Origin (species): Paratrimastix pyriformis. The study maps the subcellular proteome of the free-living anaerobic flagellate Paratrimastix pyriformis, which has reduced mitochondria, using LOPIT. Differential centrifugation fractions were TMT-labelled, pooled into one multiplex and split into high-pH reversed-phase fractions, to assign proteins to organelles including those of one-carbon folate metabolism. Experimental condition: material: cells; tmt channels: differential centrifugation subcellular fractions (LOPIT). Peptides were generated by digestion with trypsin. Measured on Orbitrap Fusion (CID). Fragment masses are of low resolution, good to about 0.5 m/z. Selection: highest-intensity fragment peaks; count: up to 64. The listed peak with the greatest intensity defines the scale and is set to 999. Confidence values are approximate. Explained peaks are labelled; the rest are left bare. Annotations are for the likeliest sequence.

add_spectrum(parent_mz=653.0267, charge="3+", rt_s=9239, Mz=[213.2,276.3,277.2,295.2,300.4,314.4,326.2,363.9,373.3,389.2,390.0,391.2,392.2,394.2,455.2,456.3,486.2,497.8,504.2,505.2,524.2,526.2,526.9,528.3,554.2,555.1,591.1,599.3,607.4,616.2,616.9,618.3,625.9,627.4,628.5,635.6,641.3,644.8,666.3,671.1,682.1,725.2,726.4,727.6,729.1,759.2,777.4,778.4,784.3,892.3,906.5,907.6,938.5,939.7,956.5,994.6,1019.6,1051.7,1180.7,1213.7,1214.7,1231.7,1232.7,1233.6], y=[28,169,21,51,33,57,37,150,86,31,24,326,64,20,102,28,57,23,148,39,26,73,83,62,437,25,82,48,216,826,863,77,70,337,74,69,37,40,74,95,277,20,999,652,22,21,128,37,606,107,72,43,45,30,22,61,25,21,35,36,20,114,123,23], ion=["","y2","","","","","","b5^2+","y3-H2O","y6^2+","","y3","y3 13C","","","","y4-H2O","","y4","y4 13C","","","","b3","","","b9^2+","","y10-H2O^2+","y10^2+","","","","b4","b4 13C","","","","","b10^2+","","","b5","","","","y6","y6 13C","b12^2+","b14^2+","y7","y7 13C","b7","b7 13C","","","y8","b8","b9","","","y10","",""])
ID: [TMT6plex]-LQGVVPDLEC[Carbamidomethyl]LIDTR
Assignment confidence: 99%
Molecular formula: C82[13C]4H146N21[15N]O27S | Calculated monoisotopic mass: 1956.0553 Da | Precursor error: +1.5 ppm | Cleavages seen: 11 of 14 | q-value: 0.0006 | Taxon: Paratrimastix pyriformis | Stretches of unproven order: L1-G3, P6-D7